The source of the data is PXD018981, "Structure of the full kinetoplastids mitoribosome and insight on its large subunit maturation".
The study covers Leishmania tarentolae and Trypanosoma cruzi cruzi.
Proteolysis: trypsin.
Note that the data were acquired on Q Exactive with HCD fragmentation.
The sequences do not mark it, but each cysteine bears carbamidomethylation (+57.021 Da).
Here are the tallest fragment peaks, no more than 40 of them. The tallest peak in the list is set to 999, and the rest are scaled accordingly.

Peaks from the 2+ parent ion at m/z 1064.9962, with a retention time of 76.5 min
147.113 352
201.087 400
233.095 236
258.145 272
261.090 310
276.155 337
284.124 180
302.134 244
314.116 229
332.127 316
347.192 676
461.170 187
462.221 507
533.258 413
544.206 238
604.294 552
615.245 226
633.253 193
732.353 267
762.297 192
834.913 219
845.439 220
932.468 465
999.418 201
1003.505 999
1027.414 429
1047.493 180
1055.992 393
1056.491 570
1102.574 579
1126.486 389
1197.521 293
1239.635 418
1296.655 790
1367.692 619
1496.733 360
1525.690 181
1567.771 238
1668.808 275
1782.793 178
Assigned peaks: {"147.113": "y1 +K", "276.155": "y2 +E", "347.192": "y3 +A", "462.221": "y4 +D", "533.258": "y5 +A", "604.294": "y6 +A", "732.353": "y7 +Q", "845.439": "y8 +L", "932.468": "y9 +S", "1003.505": "y10 +A", "1102.574": "y11 +V", "1239.635": "y12 +H", "1296.655": "y13 +G", "1367.692": "y14 +A", "1496.733": "y15 +E", "1567.771": "y16 +A", "1668.808": "y17 +T", "834.913": "y17++", "261.090": "b2 +EM", "332.127": "b3 +A", "461.170": "b4 +E", "633.253": "b6 +TA", "762.297": "b7 +E", "1027.414": "b10 +AGH", "1126.486": "b11 +V", "1197.521": "b12 +A", "1525.690": "b15 +SLQ", "1782.793": "b18 +AAD", "258.145": "y2-H2O", "314.116": "b3-H2O", "544.206": "b5-H2O", "615.245": "b6-H2O", "233.095": "a2", "999.418": "a10", "1055.992": "precursor-H2O++", "201.087": "AE internal", "284.124": "AET-H2O internal", "302.134": "AET internal", "1056.491": "precursor-H2O++ 13C"}
Top hit: EMAETAEAGHVASLQAADAEK (very strong, 99%)
Chemical formula: C87H141N25O35S
Mass error: +1.7 ppm
Explained intensity: 99%
Cleavages seen: 19 of 20
Taxon: Leishmania tarentolae
Order not fixed by the main ion series: E1-M2